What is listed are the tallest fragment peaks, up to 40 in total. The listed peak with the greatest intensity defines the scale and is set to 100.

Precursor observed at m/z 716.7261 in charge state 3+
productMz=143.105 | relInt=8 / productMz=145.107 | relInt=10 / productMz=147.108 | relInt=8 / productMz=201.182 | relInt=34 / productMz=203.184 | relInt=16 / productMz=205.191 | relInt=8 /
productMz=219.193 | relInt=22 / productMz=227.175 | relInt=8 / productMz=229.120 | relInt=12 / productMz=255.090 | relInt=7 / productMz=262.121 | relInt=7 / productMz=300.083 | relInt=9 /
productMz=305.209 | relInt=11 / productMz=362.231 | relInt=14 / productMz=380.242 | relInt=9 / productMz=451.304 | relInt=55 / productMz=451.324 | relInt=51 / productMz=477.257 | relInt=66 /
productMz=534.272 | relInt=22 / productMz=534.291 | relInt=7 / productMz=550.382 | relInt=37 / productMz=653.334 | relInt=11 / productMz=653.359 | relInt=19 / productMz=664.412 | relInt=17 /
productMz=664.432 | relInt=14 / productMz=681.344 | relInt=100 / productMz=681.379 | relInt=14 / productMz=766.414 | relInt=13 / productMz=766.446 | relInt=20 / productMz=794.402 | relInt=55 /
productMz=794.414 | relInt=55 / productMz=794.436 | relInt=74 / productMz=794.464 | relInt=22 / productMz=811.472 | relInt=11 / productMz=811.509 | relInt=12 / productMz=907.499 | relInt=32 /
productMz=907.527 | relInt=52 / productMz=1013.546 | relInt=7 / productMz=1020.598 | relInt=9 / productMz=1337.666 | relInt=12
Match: (itraq8)-GN(deam)GFLLLDSDFNVK(itraq8)
Confidence: 99%
Runners-up: n/a
Calculated mass: 2147.1724 Da
Precursor neutral mass: 2147.156 Da
Residues the ladder does not order: S9-D10
Matched peaks: 227.175 is internal LL, 305.209 is tag ion, 362.231 is b1, 451.324 is y1, 477.257 is b2, 534.291 is b3, 550.382 is y2, 664.432 is y3, 681.344 is b4, 794.436 is b5, 794.464 is y4-NH3, 811.509 is y4, 907.527 is b6, 1013.546 is y6, 1020.598 is b7, 1337.666 is b10

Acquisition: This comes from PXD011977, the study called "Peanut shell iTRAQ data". Species of origin: Arachis hypogaea. Recorded for this sample: run type: fraction series; material: shell; extract: high-pH reversed-phase peptide fraction; itraq channels: mixed treatment conditions. Protease: trypsin. Instrument: TripleTOF 5600.